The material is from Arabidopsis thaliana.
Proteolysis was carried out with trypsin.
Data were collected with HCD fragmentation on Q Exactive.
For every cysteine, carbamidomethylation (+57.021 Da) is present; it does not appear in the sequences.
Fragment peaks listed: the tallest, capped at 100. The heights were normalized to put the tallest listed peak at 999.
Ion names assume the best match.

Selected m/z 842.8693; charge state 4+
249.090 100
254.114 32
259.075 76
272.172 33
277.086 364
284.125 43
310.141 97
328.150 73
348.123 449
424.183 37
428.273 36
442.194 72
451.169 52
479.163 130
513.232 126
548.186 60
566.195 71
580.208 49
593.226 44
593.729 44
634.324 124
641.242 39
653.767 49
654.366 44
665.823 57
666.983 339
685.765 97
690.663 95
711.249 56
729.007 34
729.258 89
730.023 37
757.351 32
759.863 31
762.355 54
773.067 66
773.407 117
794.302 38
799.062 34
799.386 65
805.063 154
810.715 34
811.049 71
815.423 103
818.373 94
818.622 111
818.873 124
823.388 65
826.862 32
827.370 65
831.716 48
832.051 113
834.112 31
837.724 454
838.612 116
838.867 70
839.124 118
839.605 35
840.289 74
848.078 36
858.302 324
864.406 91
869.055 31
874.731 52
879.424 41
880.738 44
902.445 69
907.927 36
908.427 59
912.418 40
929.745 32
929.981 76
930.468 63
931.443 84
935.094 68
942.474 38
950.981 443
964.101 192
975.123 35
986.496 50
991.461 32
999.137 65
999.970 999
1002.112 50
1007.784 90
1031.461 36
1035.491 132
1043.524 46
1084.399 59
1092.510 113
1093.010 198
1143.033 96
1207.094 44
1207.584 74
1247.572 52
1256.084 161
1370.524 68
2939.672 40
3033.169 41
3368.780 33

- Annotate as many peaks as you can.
  y2 272.17, y3 428.27, y5 654.37, y11^2 665.82, y14^2 864.41, y15^2 907.93, y17^2 999.97, y17^3 666.98, y18^2 1035.49, y18^3 690.66, y19^2 1092.51, y20^2 1143.03, y20^3 762.36, y22^2 1256.08, y22^3 837.72, y23^3 880.74, y24^3 935.09, y25^3 964.10, y26^3 1007.78, y27^3 1031.46, b2 277.09, b3 348.12, b4 479.16, b5 566.20, b6 729.26, b7 858.30, b9 1084.40, b12 1370.52, y14-H3PO4^2 815.42, y17-H3PO4^2 950.98, y17-NH3^2 991.46, y18-H3PO4^2 986.50, y19-H3PO4^2 1043.52, y22-H3PO4^2 1207.09, y22-NH3^2 1247.57, b2-H2O 259.08, b3-CH4SO 284.13, b5-H2O 548.19, b6-H2O 711.25, b7-CH4SO 794.30, b7-H2O 840.29, a2 249.09, a4 451.17, precursor-H3PO4^4 818.37, precursor-CH4SO^4 826.86, precursor-NH3^4 838.61, int PET-H2O 310.14, int PET 328.15, int PETN 442.19, int PETNA 513.23, precursor-H3PO4^4+i 818.62, precursor-H3PO4^4+2i 818.87, precursor-NH3^4+i 838.87, precursor-NH3^4+2i 839.12, y15^2+i 908.43, y19^2+i 1093.01

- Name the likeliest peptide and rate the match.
  M[+15.9949]EAMSYEPETNAPSSPYHPAGNRT[+79.9663]PERPR [99%]

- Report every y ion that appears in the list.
  y2, y3, y5, y11, y14, y15, y17, y18, y19, y20, y22, y23, y24, y25, y26 and y27.

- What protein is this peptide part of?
  Phospholipase-like protein (PEARLI 4) family protein (At4g38550, A0A1P8B5D8), residues 102 to 130; the same sequence is also encoded elsewhere (other genes: 4).

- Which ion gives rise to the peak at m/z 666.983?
  m/z 666.983, ion y17^3, the last 17 residues (PSSPYHPAGNRTPERPR), charge 3+.

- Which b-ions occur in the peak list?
  b2, b3, b4, b5, b6, b7, b9 and b12.